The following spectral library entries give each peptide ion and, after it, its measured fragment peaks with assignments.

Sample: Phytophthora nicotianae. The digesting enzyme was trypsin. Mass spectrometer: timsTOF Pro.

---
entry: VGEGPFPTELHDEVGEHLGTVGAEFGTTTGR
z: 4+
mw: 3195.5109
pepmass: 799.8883
mz: [3196.522,2911.366,3178.539,3097.454,2854.376,3040.469,592.304,739.376,996.477,2611.262,3021.411,2457.143,753.363,920.129,1229.581,972.467,2049.899,535.286,2412.130,777.055,1306.134,946.462,939.453,965.446,2763.291,953.467,871.761,1521.725,627.797,882.399,1455.697,1026.410,952.799,434.242,915.918,762.023,807.887,847.308,768.019,672.981,802.168,647.166,863.750,725.348,1027.518,1165.066,343.168,937.439,638.999,869.748,569.264,925.431,682.332]
intensity: [100,22,22,18,9,8,7,5,5,5,4,4,4,3,3,3,2,2,2,2,2,2,2,2,2,2,2,2,2,2,2,1,1,1,1,1,1,1,1,1,1,1,1,1,1,1,1,1,1,1,1,1,1]
ann: ["precursor+","y28+",null,"y30+","y27+","y29+","y6+","y7+","y10+",null,null,null,"b22+++",null,"b24++","b18++",null,"y5+","y23+","b23+++",null,null,"y9+",null,"b27+",null,null,null,null,null,null,null,null,"y4+","b17++",null,"y16-H2O++",null,null,null,null,null,null,null,"b10+","b23++","b4+",null,null,null,"b6-H2O+",null,null]
Reliability: 0.99

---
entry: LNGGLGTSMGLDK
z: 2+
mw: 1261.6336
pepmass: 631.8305
mz: [808.391,1035.523,1244.626,751.367,297.158,921.486,1149.546,563.286,1150.566,1160.552,325.151,978.508,622.286,626.248,1045.513,1116.503,580.344,551.216,523.737,263.167,665.329,586.790,765.462,650.331,846.252,581.276,401.955,1013.513,653.334,717.343,1018.547,1100.542,607.816,943.470,513.260,566.283,427.271,683.278,883.435,614.267,916.525,734.354,752.381,923.454,760.285,758.354,533.280,730.426,774.398,609.790,893.499,1116.897,509.233,618.282,1036.192,409.196,580.284,347.626,624.954,1123.133,1054.460,1042.077,1007.524]
intensity: [100,63,60,26,22,22,19,17,14,13,11,11,10,9,9,9,8,8,8,8,7,7,7,7,7,7,7,7,7,7,6,6,6,6,6,6,6,6,6,5,5,5,5,5,5,5,5,4,4,4,3,3,3,3,3,3,2,2,2,1,1,1,1]
ann: ["y8+","y11+",null,"y7+",null,"y9+","y12+","y5+",null,null,"b4-NH3+","y10+",null,null,null,null,null,null,null,null,null,null,null,"y6+",null,null,null,null,null,null,null,null,null,null,null,"y12-H2O++",null,null,null,null,null,"y7-NH3+",null,null,null,null,null,null,null,null,null,null,null,null,null,null,null,null,null,null,null,null,null]
Reliability: 0.99